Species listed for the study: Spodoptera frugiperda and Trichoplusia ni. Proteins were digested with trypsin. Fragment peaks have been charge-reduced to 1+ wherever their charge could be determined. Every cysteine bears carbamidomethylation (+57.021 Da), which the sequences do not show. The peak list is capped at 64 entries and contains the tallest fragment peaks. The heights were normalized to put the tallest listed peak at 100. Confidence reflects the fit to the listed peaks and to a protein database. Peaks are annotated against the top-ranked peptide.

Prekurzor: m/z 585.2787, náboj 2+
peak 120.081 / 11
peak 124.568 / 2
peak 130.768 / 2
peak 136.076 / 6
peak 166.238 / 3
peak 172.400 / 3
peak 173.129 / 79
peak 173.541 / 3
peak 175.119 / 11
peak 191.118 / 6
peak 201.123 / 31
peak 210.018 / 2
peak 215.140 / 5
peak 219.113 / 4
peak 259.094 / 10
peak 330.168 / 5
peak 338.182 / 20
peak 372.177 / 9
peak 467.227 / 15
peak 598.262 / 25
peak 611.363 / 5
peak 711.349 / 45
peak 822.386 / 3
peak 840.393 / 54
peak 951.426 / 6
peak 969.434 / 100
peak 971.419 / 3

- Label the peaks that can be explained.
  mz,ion
175.119,y1
338.182,y2
467.227,y3
598.262,y4
711.349,y5
840.393,y6
969.434,y7
201.123,b2
330.168,b3
822.386,y6-H2O
951.426,y7-H2O
173.129,a2
259.094,internal EE
372.177,internal LEE
136.076,Imm-Y

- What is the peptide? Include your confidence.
  SLEELMEYR (confidence 99%)